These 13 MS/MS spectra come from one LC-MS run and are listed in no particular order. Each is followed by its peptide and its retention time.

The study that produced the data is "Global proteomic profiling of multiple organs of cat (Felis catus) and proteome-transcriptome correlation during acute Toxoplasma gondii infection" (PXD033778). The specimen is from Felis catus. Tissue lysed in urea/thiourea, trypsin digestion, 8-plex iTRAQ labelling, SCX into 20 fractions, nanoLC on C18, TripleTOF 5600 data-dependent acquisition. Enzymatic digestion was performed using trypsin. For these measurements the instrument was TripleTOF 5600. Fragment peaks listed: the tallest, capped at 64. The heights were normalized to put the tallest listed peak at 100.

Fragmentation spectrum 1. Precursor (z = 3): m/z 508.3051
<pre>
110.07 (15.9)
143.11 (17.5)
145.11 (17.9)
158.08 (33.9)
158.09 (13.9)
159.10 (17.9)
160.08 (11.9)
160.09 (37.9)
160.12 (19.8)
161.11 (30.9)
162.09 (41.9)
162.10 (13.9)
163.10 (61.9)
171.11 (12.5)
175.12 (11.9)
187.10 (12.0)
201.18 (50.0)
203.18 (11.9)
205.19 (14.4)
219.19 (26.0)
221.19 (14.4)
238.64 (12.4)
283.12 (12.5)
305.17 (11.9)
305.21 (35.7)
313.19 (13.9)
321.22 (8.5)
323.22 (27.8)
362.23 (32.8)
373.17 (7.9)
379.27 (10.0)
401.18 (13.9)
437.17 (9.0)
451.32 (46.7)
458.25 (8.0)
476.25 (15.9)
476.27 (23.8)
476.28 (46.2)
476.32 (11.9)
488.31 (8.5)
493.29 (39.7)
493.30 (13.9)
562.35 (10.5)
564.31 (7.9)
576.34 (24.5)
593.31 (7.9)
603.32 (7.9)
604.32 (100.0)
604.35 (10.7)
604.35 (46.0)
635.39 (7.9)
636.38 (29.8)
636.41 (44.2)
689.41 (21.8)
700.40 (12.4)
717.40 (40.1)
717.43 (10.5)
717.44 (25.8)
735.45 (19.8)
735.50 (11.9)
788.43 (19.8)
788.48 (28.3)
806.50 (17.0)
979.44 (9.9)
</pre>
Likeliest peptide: [+304.2054]-GNQLAVGQK[+304.2054]
Certainty: high, 99%
Ions assigned: b1 = 362.23, y1 = 451.32, b2 = 476.28, y2-NH3 = 562.35, a3 = 576.34, b3 = 604.35, y3 = 636.41, b4-NH3 = 700.40, b4 = 717.43, y4 = 735.45, y5 = 806.50
tR = 18.2 min

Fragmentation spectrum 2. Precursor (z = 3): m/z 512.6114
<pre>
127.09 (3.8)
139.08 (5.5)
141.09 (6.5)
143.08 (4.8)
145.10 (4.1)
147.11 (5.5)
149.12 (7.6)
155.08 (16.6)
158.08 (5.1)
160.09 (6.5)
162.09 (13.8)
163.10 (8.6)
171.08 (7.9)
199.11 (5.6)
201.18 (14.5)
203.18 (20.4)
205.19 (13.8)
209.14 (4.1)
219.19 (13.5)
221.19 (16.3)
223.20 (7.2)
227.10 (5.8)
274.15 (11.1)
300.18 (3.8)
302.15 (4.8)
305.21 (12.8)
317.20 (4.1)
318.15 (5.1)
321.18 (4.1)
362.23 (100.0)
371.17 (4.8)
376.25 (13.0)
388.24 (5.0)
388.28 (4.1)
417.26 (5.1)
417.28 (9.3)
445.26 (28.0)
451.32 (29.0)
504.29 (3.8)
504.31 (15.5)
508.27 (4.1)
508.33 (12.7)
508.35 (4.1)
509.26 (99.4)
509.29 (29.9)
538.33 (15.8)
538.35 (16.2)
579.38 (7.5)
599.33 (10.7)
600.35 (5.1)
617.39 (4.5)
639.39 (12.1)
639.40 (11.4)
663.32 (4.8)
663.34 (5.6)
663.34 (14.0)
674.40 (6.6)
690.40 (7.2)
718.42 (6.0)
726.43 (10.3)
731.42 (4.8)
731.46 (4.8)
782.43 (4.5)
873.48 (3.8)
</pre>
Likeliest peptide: [+304.2054]-GM[+15.9949]PGFSTSK[+304.2054]
Certainty: high, 99%
Ions assigned: b1 = 362.23, y1 = 451.32, b2 = 509.26, y2 = 538.35, y3 = 639.40, b4 = 663.34, y4 = 726.43, y5 = 873.48
tR = 18.2 min

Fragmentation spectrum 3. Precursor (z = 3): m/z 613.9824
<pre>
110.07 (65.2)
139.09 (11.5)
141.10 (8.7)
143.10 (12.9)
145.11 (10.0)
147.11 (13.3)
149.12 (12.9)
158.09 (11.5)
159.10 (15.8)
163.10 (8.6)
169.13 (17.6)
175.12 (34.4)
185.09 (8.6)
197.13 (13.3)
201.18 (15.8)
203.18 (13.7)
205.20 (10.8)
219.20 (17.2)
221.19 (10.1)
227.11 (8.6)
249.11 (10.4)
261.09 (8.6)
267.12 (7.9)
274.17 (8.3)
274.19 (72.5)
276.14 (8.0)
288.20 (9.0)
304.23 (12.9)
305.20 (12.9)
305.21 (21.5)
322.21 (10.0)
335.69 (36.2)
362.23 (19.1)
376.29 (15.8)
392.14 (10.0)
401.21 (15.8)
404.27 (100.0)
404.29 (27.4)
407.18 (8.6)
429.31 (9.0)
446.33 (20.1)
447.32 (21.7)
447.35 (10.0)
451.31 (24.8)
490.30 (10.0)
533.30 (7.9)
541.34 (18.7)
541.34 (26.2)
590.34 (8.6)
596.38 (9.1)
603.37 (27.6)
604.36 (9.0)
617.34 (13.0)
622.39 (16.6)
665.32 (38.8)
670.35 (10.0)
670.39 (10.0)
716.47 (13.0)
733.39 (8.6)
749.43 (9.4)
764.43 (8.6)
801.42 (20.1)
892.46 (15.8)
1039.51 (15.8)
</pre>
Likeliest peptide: [+304.2054]-VHEMFQVFEDVR
Certainty: high, 99%
Ions assigned: imm. H = 110.07, y1-NH3 = 158.09, y1 = 175.12, y2 = 274.19, intact tag = 305.21, b3(2+) = 335.69, a1 = 376.29, int. FED = 392.14, b4(2+) = 401.21, b1 = 404.29, b2 = 541.34, y5 = 665.32, b3 = 670.39, b4 = 801.42, y7 = 892.46, y8 = 1039.51
tR = 47.8 min

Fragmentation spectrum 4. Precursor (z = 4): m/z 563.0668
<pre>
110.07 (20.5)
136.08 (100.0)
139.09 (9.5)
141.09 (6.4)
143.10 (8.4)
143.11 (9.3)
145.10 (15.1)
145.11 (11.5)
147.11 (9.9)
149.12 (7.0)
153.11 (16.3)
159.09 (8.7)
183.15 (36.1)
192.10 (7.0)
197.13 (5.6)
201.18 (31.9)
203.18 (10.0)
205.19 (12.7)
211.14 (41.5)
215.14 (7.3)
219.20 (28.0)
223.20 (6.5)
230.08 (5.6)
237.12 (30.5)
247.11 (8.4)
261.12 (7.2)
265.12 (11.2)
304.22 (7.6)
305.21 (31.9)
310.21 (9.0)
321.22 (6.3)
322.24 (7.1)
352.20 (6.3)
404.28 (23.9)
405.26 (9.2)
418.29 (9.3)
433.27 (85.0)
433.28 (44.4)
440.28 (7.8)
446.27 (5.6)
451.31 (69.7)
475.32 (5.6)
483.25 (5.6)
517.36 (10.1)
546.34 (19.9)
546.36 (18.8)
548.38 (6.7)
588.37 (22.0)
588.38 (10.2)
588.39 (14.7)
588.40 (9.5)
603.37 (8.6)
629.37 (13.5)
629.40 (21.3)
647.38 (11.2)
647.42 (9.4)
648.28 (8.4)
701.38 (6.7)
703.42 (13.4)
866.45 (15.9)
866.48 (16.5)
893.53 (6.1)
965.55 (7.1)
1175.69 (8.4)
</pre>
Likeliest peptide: [+304.2054]-QLTYTYPLVYDHK[+304.2054]
Certainty: high, 99%
Ions assigned: imm. H = 110.07, imm. Y = 136.08, intact tag = 305.21, int. PLV = 310.21, y3(2+) = 352.20, b1 = 433.27, y1 = 451.31, b2 = 546.36, y2 = 588.38, b3-H2O = 629.40, y4 = 866.48, y5 = 965.55, y7 = 1175.69
tR = 34.6 min

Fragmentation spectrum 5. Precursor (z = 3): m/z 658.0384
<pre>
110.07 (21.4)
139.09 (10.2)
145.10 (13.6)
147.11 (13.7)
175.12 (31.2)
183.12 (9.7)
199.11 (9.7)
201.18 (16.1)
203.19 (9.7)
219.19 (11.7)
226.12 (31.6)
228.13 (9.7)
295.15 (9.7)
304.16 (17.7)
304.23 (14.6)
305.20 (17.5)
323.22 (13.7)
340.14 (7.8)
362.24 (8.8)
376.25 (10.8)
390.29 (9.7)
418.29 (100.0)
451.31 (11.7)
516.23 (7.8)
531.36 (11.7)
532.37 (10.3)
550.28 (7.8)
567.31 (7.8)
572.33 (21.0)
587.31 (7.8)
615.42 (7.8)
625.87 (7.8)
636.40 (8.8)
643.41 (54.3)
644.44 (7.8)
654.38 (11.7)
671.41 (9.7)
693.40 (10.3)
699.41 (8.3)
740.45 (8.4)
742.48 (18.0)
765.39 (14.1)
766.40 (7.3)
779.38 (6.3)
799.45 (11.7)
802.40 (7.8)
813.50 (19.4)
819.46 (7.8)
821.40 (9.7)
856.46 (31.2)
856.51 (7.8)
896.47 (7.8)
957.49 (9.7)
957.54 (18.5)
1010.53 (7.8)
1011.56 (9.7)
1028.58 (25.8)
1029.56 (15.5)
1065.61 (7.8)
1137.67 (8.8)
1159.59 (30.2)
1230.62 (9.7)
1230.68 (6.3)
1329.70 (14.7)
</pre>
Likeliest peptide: [+304.2054]-LPQVAMATGQVLFHR
Certainty: high, 99%
Ions assigned: imm. H = 110.07, y1 = 175.12, int. PQ = 226.12, int. QV = 228.13, y2-NH3 = 295.15, a1 = 390.29, b1 = 418.29, y4 = 572.33, a3 = 615.42, b3 = 643.41, y5-NH3 = 654.38, y5 = 671.41, b4 = 742.48, y6 = 799.45, b5 = 813.50, y7 = 856.46, y8 = 957.54, y9 = 1028.58, y10 = 1159.59, y11 = 1230.62, y12 = 1329.70
tR = 47.3 min

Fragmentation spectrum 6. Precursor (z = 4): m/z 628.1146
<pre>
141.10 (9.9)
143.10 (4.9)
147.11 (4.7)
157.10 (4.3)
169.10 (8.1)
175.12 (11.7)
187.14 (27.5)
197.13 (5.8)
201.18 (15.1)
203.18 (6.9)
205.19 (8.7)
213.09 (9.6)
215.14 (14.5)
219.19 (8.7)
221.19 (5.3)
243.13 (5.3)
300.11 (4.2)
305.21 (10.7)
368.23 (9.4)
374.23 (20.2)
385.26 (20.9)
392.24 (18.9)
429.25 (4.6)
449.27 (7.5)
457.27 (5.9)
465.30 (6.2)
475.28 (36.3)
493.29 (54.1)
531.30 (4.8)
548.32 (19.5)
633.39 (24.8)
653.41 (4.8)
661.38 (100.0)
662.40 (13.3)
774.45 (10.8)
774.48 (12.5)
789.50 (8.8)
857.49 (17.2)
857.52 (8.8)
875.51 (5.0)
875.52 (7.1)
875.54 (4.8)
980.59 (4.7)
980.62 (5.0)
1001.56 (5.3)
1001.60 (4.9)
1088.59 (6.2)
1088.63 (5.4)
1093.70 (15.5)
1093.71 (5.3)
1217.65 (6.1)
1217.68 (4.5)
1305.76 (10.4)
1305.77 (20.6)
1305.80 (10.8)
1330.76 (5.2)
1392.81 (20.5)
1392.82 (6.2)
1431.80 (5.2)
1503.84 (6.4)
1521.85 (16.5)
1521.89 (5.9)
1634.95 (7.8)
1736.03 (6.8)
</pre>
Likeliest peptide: [+304.2054]-STPAITLESPDIK[+304.2054]YPLR
Certainty: high, 99%
Ions assigned: int. PA = 169.10, y1 = 175.12, int. IT-CO = 187.14, int. IT-H2O = 197.13, int. PD = 213.09, int. IT = 215.14, int. LE = 243.13, y3-NH3 = 368.23, y3 = 385.26, b1 = 392.24, a2 = 465.30, b2-H2O = 475.28, b2 = 493.29, y4-NH3 = 531.30, y4 = 548.32, a4 = 633.39, b4 = 661.38, b5 = 774.48, b6-H2O = 857.49, b6 = 875.51, y5 = 980.62, y6 = 1093.71, y8 = 1305.77, y9 = 1392.81, y10-H2O = 1503.84, y10 = 1521.85, y11 = 1634.95
tR = 37.0 min

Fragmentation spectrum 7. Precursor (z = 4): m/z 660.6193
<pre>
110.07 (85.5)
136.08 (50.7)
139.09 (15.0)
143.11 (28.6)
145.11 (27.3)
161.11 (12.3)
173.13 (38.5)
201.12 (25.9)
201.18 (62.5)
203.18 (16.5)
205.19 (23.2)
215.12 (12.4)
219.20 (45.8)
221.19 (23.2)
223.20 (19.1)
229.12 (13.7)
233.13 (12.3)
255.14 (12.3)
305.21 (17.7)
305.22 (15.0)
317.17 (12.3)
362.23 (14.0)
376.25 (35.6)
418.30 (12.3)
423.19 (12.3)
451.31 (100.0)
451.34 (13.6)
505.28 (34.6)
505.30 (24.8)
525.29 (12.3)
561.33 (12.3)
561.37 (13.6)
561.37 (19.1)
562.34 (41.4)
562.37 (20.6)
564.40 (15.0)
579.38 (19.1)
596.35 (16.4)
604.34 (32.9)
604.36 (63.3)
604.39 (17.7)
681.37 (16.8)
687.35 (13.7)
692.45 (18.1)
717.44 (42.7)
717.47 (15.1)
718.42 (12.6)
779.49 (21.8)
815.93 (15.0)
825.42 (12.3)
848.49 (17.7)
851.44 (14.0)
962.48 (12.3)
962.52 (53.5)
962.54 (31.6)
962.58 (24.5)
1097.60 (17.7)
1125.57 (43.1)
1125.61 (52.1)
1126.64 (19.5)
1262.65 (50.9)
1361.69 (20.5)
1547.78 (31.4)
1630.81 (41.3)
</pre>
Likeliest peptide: [+304.2054]-AEVIMNYHVGETVLSLQK[+304.2054]
Certainty: high, 99%
Ions assigned: imm. H = 110.07, imm. Y = 136.08, int. TV-CO = 173.13, int. TV = 201.12, int. EV = 229.12, b1 = 376.25, y1 = 451.31, b2 = 505.30, y2-H2O = 561.37, y2-NH3 = 562.34, y2 = 579.38, b3 = 604.36, b9(2+) = 681.37, b4 = 717.44, y4 = 779.49, b5 = 848.49, b6 = 962.52, b7 = 1125.61, b8 = 1262.65, b9 = 1361.69, b11 = 1547.78, b12-H2O = 1630.81
tR = 43.8 min

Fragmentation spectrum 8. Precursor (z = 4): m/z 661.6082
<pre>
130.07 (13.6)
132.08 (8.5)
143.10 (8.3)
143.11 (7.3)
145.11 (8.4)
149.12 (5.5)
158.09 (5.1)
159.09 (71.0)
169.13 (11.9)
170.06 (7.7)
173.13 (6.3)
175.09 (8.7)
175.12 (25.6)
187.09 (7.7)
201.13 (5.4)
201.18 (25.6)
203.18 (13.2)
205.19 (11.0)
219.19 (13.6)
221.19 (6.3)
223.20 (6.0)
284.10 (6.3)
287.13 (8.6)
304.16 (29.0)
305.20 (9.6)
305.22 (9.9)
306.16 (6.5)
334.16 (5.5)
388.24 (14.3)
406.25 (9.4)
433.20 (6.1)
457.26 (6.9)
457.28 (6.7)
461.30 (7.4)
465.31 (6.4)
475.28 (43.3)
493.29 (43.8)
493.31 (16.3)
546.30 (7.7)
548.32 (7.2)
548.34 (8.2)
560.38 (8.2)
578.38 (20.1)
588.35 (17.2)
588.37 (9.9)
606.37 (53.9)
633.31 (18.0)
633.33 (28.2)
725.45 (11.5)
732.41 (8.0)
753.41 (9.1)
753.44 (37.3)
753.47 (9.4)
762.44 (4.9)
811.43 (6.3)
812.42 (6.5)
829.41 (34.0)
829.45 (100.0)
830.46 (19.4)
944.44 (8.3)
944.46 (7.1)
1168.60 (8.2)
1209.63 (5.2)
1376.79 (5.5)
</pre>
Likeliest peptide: [+304.2054]-TSIFWNDVK[+304.2054]DPVSIEER
Certainty: high, 99%
Ions assigned: y1-NH3 = 158.09, imm. W = 159.09, y1 = 175.12, y2-NH3 = 287.13, y2 = 304.16, int. FW-CO = 306.16, int. FW = 334.16, y3 = 433.20, b2-H2O = 475.28, b2 = 493.29, y4 = 546.30, a3 = 578.38, b3-H2O = 588.37, b3 = 606.37, y5 = 633.33, a4 = 725.45, b4 = 753.44, y7-H2O = 811.43, y7-NH3 = 812.42, y7 = 829.45, y8 = 944.46, b7 = 1168.60, y9 = 1376.79
tR = 42.2 min

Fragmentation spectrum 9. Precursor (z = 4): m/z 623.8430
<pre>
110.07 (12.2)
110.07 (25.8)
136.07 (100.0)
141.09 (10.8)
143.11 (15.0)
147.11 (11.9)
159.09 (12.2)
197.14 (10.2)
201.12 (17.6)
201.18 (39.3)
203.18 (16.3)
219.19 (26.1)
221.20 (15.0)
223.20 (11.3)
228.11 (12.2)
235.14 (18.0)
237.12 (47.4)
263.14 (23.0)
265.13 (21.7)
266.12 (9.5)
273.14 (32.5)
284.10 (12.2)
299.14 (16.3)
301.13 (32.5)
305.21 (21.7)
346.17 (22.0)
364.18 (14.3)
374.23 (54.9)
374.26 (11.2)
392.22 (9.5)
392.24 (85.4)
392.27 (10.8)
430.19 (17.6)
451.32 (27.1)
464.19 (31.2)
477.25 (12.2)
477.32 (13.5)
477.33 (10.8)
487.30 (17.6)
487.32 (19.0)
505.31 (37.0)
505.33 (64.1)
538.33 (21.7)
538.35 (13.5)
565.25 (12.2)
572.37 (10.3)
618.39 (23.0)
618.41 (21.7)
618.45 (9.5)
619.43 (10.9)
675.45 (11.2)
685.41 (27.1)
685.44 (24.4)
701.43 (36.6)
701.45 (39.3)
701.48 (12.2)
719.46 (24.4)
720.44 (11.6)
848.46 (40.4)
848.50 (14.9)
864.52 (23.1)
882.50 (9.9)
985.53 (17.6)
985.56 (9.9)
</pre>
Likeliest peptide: [+304.2054]-SIITYVVTYYHYFSK[+304.2054]
Certainty: high, 99%
Ions assigned: imm. H = 110.07, imm. Y = 136.07, intact tag = 305.21, int. TYV-H2O = 346.17, int. TYV = 364.18, b1 = 392.24, y1 = 451.32, int. YYH = 464.19, a2 = 477.33, b2-H2O = 487.32, b2 = 505.33, y2 = 538.35, b3 = 618.41, y3 = 685.41, b4-H2O = 701.45, b4 = 719.46, y4 = 848.50, b5-H2O = 864.52, y5 = 985.53
tR = 53.2 min

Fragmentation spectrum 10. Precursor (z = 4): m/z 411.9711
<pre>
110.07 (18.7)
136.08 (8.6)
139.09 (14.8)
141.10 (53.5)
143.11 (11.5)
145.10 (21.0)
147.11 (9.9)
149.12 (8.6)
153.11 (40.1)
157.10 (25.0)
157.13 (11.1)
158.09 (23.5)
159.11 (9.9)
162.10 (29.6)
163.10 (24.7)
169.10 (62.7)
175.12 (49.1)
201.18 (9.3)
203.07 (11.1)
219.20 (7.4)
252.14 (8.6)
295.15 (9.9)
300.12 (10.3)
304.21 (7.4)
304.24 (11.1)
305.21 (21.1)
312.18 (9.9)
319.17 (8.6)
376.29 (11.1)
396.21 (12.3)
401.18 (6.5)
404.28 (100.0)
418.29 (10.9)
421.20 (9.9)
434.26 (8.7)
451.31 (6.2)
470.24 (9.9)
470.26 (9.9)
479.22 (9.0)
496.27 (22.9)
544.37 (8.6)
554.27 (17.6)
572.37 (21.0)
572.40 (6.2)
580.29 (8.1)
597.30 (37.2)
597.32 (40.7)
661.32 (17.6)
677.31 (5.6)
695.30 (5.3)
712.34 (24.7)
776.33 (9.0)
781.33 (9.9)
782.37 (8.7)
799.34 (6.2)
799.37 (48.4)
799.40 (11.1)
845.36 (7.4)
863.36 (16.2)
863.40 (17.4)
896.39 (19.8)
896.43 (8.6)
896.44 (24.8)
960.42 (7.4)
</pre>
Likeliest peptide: [+304.2054]-VPAIPSDTM[+15.9949]THR
Certainty: high, 99%
Ions assigned: imm. H = 110.07, y1 = 175.12, y2-NH3 = 295.15, intact tag = 305.21, y2 = 312.18, a1 = 376.29, b1 = 404.28, a3 = 544.37, b3 = 572.37, y6 = 776.33, y7-CH4SO = 799.37, y7-H2O = 845.36, y7 = 863.36, y8-CH4SO = 896.43, y8 = 960.42
tR = 21.7 min

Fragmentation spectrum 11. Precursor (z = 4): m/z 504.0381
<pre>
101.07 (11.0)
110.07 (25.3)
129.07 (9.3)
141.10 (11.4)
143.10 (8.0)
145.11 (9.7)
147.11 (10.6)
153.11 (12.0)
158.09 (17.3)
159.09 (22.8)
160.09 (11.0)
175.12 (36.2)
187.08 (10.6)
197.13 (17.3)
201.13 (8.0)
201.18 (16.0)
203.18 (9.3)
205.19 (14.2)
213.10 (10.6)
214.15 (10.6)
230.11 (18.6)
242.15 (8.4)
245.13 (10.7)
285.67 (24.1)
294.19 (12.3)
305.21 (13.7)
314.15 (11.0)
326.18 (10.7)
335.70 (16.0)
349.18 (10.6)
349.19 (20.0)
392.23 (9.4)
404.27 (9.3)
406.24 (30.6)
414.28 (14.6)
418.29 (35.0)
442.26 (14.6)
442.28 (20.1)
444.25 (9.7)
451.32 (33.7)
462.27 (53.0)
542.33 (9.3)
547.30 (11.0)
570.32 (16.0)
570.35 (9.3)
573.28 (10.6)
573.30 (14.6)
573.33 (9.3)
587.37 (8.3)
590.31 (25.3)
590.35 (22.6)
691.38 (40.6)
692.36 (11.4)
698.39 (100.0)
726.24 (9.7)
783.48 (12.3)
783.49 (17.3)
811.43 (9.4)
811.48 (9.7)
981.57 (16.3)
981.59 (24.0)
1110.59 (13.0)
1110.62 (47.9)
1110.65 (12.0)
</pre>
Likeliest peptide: [+304.2054]-HQQLLGEVLTQLSSR
Certainty: high, 99%
Ions assigned: y1-NH3 = 158.09, y1 = 175.12, int. LS = 201.13, int. TQ = 230.11, y2-NH3 = 245.13, b2(2+) = 285.67, intact tag = 305.21, y3 = 349.18, b4(2+) = 406.24, a1 = 414.28, b1 = 442.28, y4-H2O = 444.25, y4 = 462.27, a2 = 542.33, b7-NH3(2+) = 547.30, b2 = 570.32, y5-NH3 = 573.30, y6 = 691.38, b3 = 698.39, a4 = 783.48, b4 = 811.48, b6 = 981.57, b7 = 1110.62
tR = 45.5 min

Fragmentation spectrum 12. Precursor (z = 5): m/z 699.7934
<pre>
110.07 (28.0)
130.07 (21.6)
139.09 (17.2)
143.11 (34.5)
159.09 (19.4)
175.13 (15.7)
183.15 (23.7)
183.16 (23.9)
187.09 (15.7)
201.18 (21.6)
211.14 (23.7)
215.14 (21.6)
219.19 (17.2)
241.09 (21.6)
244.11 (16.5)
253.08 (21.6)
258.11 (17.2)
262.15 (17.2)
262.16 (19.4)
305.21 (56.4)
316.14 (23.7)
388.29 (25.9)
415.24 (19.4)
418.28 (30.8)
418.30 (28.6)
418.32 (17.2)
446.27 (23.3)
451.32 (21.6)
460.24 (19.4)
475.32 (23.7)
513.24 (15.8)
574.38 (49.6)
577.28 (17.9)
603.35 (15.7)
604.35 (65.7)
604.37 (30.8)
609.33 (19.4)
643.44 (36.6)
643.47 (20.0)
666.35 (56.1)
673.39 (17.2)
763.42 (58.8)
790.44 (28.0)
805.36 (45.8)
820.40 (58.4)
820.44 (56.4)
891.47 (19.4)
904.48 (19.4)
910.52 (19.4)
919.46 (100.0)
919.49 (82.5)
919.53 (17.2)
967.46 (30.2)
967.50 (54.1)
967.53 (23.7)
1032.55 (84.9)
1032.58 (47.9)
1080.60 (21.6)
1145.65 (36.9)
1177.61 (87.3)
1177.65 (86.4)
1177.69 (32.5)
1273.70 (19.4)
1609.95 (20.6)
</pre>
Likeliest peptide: [+304.2054]-IGEWELIQESSVPLK[+304.2054]PLFGPGYTGIR
Certainty: high, 99%
Ions assigned: b1 = 418.30, y4 = 446.27, b2 = 475.32, b3 = 604.35, y5 = 609.33, y6 = 666.35, y7 = 763.42, b4 = 790.44, y8 = 820.44, b5 = 919.49, y9 = 967.50, b6 = 1032.58, y10 = 1080.60, b7 = 1145.65, y11 = 1177.65, b8 = 1273.70, y12 = 1609.95
tR = 51.5 min

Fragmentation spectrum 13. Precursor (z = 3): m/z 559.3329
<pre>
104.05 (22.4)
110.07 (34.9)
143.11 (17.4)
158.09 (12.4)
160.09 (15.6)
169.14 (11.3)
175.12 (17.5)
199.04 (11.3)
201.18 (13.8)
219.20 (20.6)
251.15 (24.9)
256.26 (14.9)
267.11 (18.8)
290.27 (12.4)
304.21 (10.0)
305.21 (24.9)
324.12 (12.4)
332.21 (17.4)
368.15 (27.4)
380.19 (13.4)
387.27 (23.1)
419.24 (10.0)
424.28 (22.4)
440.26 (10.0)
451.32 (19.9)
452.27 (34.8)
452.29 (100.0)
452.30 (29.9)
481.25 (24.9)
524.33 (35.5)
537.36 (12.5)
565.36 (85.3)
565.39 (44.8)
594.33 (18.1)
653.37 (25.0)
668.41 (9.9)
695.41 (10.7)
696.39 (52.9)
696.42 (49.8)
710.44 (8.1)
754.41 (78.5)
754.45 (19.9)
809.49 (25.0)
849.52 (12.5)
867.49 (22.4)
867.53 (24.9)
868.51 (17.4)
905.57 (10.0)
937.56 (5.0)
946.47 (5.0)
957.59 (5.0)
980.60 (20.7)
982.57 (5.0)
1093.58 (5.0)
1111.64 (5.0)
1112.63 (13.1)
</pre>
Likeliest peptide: [+304.2054]-FIMILTEHLVR
Certainty: high, 99%
Ions assigned: imm. M = 104.05, imm. H = 110.07, y1-NH3 = 158.09, y1 = 175.12, intact tag = 305.21, int. EHL = 380.19, y3 = 387.27, b1 = 452.29, y4 = 524.33, b2 = 565.36, y5 = 653.37, a3 = 668.41, b3 = 696.39, y6 = 754.41, b4 = 809.49, y7 = 867.49, y8 = 980.60, y9 = 1111.64
tR = 53.3 min